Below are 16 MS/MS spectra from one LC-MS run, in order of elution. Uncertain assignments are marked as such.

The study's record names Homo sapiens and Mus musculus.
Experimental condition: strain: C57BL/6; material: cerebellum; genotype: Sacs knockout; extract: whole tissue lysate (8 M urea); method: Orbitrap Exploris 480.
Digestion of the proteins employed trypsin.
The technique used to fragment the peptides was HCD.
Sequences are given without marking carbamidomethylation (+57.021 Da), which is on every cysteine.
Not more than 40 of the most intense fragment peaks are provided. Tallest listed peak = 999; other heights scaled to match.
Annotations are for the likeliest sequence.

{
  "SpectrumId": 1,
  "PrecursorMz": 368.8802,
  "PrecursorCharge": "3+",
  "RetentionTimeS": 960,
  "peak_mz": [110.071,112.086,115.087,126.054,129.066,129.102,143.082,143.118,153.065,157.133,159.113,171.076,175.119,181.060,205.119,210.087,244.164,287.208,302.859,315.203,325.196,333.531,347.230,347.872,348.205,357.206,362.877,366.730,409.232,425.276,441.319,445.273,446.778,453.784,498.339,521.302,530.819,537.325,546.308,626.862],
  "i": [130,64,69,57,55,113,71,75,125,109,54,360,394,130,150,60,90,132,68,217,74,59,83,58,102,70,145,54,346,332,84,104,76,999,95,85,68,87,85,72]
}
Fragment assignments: nothing assigned
Peptide matches: unassigned
Observed mass: 1103.619 Da

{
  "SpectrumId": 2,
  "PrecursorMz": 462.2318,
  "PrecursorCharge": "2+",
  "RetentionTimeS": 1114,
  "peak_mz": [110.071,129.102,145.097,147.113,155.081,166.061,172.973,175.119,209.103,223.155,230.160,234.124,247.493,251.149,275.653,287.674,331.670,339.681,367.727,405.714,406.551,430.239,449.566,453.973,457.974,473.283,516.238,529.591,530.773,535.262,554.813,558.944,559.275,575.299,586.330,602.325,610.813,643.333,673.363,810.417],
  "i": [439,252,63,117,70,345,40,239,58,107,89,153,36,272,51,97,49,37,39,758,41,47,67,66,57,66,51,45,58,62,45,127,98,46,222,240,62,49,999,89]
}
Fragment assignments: nothing assigned
Peptide matches: no reliable match
Observed mass: 922.449 Da

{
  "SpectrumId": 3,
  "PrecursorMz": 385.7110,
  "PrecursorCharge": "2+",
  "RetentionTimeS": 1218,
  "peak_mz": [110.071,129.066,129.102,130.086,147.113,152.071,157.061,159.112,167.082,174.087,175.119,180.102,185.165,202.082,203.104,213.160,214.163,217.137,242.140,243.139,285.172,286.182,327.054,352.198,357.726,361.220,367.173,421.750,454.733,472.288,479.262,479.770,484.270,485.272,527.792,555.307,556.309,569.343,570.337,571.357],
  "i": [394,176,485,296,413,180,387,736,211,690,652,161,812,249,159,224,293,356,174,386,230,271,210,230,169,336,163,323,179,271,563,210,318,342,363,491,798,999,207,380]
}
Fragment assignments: nothing assigned
Peptide matches: no peptide assigned
Observed mass: 769.407 Da

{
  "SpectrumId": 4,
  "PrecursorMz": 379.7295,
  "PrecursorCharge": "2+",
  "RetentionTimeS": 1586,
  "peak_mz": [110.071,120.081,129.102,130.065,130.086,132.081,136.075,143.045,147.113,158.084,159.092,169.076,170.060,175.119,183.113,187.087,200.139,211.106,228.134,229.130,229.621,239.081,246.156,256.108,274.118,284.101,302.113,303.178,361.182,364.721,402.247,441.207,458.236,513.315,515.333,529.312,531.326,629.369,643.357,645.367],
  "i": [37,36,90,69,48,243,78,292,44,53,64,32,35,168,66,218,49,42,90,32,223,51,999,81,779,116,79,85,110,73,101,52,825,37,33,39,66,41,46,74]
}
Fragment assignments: 175.119 y1; 246.156 y2; 531.326 y5; 645.367 y6; 228.134 b2; 229.130 y2-NH3; 513.315 y5-H2O; 211.106 b2-NH3; 200.139 a2
Peptide matches:
1. LNLTAAR - uncertain
2. LNITAAR - outside chance
Observed mass: 757.444 Da

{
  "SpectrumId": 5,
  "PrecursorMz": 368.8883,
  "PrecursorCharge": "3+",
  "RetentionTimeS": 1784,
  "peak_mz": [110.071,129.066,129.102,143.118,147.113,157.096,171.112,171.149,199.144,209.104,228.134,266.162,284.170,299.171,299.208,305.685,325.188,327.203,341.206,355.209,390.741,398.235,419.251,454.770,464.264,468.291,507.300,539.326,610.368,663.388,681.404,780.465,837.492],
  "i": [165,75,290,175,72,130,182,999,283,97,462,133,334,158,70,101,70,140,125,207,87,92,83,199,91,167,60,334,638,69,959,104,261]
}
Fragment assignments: nothing assigned
Peptide matches: unassigned
Observed mass: 1103.643 Da
A peptide near this m/z would explain some peaks: VVAGVAAALAHK, charge 3, m/z 369.56; its peaks: 147.113 y1; 199.144 b2; 284.170 y2; 327.203 b4; 355.209 y3; 468.291 y4; 539.326 y5; 610.368 y6; 681.404 y7; 837.492 y9

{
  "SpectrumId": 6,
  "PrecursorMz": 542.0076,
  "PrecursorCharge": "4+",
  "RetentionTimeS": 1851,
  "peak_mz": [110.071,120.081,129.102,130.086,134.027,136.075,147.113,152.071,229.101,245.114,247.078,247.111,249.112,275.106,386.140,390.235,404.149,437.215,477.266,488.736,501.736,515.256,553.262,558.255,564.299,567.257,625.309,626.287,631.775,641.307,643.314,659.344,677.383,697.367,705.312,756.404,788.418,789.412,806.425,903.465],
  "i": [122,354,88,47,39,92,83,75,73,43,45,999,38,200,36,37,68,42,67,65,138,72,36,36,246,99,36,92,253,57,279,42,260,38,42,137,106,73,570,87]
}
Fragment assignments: 245.114 y2; 515.256 y5; 643.314 y6; 756.404 y7; 903.465 y8; 437.215 b7^2; 501.736 b8^2; 567.257 b9^2; 631.775 b10^2; 705.312 b11^2; 625.309 y6-H2O; 626.287 y6-NH3; 558.255 b9-H2O^2; 120.081 immonium F
Peptide matches:
1. RKPM(ox)SQEEMEFIQRGGPE - probable
Modified residues: oxidation on M4; Monoisotopic mass: 2164.0041 Da; Observed mass: 2164.001 Da; Order taken from the database: R1-E7, R14-G16, P17-E18

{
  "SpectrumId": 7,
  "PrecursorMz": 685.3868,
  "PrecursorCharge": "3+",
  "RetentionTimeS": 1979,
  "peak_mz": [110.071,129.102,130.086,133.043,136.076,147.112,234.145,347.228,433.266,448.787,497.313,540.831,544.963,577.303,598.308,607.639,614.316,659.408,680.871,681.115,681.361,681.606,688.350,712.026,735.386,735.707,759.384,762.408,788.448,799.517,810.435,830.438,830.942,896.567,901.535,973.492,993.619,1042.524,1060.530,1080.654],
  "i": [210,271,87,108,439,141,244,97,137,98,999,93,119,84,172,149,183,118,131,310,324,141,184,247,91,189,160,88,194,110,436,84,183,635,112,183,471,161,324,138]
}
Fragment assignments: nothing assigned
Peptide matches: none found
Observed mass: 2053.139 Da
A peptide near this m/z would explain some peaks: KLEEGGPVYSPPAQVVVRK, charge 3, m/z 685.05; its peaks: 147.112 y1; 614.316 b6; 799.517 y7; 810.435 b8; 896.567 y8; 973.492 b9; 993.619 y9; 1060.530 b10; 1080.654 y10

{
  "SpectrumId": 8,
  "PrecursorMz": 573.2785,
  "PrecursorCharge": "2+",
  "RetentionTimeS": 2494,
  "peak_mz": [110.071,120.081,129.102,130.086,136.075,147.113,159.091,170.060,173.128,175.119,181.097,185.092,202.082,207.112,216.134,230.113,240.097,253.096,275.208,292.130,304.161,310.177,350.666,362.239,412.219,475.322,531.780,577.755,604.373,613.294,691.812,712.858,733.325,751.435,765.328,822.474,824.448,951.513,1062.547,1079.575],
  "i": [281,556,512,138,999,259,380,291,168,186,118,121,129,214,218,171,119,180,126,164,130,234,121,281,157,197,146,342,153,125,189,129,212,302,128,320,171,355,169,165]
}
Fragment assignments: nothing assigned
Peptide matches: not identified
Observed mass: 1144.542 Da
A peptide near this m/z would explain some peaks: QTTVSNSQQAYQEAFEISKK, charge 4, m/z 572.53; its peaks: 147.113 y1; 230.113 b2; 275.208 y2; 362.239 y3; 475.322 y4; 751.435 y6; 822.474 y7; 951.513 y8; 1079.575 y9

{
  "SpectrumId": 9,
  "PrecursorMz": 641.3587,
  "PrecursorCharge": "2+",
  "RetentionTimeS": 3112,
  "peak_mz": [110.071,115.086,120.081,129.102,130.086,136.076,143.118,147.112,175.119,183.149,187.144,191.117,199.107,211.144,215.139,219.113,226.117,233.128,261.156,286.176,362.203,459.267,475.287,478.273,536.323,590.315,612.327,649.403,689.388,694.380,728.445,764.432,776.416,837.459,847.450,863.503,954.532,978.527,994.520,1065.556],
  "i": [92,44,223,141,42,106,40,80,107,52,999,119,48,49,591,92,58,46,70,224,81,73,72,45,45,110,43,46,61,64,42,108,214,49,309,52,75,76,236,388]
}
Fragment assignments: nothing assigned
Peptide matches: no confident match
Observed mass: 1280.703 Da
A peptide near this m/z would explain some peaks: TLAFASVDLTNK, charge 2, m/z 640.35; its peaks: 147.112 y1; 215.139 b2; 261.156 y2; 286.176 b3; 362.203 y3; 475.287 y4; 590.315 y5; 689.388 y6; 776.416 y7; 847.450 y8; 994.520 y9; 1065.556 y10

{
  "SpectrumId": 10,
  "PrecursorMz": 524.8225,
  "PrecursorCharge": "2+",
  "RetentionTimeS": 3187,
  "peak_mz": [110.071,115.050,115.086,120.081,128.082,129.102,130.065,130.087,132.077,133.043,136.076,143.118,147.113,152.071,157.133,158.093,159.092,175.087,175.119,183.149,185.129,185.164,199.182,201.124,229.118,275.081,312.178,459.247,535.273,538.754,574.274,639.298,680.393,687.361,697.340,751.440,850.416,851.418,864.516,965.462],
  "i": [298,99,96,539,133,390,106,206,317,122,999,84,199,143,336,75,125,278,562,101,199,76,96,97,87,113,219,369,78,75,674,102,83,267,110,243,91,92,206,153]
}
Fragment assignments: nothing assigned
Peptide matches: no peptide assigned
Observed mass: 1047.630 Da

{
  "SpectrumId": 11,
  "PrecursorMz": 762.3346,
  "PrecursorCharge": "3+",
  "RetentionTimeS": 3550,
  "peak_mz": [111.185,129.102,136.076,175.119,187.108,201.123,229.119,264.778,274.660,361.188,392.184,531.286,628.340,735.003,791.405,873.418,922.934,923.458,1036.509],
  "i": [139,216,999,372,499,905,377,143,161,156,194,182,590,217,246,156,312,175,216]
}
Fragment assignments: nothing assigned
Peptide matches: no reliable match
Observed mass: 2283.982 Da

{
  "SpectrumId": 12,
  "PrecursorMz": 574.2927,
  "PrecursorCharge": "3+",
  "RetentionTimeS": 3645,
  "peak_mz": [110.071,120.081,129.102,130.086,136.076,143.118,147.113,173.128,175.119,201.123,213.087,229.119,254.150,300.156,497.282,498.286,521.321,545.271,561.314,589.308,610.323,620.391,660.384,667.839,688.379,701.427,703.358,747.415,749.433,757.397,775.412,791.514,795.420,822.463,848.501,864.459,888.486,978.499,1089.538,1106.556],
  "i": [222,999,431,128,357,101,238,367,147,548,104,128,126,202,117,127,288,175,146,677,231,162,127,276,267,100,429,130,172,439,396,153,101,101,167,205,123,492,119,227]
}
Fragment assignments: nothing assigned
Peptide matches: no confident match
Observed mass: 1719.856 Da
A peptide near this m/z would explain some peaks: GRVFEVSLADLQNDEVAFRK, charge 4, m/z 574.05; its peaks: 147.113 y1; 521.321 y4; 589.308 b5; 620.391 y5; 688.379 b6; 749.433 y6; 775.412 b7; 864.459 y7; 978.499 y8; 1106.556 y9

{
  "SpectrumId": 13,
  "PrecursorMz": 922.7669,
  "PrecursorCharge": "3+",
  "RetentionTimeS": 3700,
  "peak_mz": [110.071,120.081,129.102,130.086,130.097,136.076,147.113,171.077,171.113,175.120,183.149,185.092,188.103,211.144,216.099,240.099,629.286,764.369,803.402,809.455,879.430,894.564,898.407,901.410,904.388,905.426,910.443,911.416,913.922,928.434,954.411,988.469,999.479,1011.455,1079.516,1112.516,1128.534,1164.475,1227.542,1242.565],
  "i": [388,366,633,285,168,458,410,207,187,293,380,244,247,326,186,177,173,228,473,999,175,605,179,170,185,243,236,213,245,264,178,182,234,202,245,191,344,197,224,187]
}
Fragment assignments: nothing assigned
Peptide matches: unidentified
Observed mass: 2765.279 Da

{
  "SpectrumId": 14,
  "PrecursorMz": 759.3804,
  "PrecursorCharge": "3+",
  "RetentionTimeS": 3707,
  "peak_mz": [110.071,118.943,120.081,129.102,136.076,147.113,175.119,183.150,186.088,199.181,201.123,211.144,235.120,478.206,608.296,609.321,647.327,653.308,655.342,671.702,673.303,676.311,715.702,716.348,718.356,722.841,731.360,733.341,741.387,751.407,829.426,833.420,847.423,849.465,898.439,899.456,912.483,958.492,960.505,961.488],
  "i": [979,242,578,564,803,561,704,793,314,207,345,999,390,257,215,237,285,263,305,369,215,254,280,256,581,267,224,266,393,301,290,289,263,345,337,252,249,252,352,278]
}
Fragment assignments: nothing assigned
Peptide matches: none found
Observed mass: 2275.119 Da

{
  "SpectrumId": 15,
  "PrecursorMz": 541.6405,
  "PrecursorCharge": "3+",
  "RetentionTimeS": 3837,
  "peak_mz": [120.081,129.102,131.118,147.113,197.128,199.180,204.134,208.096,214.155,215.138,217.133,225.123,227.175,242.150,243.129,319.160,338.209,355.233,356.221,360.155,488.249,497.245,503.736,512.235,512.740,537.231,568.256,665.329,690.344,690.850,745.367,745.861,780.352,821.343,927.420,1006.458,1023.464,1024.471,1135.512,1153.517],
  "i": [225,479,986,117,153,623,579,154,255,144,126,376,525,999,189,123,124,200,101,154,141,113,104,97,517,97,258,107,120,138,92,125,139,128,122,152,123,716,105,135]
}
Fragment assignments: nothing assigned
Peptide matches: unassigned
Observed mass: 1621.900 Da

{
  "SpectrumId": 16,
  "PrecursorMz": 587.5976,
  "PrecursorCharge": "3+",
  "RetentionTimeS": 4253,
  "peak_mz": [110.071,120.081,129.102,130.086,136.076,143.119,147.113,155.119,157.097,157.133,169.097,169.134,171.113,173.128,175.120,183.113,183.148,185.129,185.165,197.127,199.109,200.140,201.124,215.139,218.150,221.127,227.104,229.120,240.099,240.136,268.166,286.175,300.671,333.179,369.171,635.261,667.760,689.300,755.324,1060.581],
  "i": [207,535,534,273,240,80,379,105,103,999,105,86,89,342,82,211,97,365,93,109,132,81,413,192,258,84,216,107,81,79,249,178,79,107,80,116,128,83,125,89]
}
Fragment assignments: nothing assigned
Peptide matches: unassigned
Observed mass: 1759.771 Da